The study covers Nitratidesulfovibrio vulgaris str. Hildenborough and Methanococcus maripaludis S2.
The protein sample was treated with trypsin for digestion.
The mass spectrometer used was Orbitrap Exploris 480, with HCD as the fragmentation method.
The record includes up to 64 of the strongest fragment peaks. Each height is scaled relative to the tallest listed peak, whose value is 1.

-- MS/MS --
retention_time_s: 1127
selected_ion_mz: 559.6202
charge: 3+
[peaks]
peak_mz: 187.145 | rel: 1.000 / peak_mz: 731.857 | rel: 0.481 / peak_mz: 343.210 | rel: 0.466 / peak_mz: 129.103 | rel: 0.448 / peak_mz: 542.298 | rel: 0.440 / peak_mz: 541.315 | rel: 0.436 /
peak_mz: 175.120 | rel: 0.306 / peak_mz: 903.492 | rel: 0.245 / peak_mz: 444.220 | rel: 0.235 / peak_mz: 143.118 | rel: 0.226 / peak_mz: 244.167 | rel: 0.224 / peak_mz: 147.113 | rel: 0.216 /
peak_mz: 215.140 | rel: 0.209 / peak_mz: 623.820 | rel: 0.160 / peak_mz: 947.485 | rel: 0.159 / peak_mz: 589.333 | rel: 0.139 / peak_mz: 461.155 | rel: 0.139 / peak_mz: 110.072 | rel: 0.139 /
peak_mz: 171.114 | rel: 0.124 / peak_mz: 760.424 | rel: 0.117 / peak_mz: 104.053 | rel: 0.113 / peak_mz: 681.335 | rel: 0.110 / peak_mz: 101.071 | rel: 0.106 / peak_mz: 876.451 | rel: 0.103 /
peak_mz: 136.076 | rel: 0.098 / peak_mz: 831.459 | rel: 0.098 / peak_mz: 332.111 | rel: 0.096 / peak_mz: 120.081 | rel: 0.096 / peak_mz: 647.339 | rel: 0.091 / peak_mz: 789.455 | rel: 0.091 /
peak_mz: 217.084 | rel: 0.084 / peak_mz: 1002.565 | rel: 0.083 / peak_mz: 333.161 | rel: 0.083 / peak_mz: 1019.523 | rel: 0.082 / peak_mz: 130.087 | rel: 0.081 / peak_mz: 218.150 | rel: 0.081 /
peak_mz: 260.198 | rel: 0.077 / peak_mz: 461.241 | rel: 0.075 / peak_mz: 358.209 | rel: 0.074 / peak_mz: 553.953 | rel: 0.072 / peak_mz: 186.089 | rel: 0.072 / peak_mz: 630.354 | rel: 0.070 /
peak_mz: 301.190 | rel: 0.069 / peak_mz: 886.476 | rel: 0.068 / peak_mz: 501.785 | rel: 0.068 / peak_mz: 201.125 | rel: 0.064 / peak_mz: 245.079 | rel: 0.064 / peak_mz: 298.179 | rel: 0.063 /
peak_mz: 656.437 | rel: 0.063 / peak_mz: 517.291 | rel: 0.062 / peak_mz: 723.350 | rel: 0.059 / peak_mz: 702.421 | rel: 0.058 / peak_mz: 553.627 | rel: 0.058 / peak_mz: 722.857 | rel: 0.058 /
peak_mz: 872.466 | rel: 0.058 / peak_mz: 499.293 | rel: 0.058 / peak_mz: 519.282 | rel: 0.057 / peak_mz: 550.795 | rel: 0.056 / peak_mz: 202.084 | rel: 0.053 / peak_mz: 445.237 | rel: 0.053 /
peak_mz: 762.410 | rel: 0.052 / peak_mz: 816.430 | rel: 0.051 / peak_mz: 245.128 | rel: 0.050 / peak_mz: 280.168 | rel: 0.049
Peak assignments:
m/z 129.103: y1-18
m/z 130.087: y1-17
m/z 147.113: y1
m/z 187.145: a2
m/z 201.125: y2-17
m/z 215.140: b2
m/z 218.150: y2
m/z 298.179: b3-18
m/z 332.111: internal TDD
m/z 461.155: internal TDDE
m/z 461.241: y4
m/z 501.785: y9^2
m/z 589.333: y5
m/z 623.820: y11^2
m/z 681.335: y12^2
m/z 702.421: y6
m/z 722.857: y13-18^2
m/z 723.350: y13-17^2
m/z 731.857: y13^2
m/z 789.455: y7
m/z 903.492: y8
m/z 1002.565: y9
Proposed peptide: TLTDDEVNSIKENAK [0.99]
Modified residues: none | Molecular formula: C69H117N19O29 | Calculated monoisotopic mass: 1675.8265 Da | Explained intensity: 44% | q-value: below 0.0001 | Precursor neutral mass: 1675.839 Da | Order taken from the database: T1-L2, D5-E6, E12-N13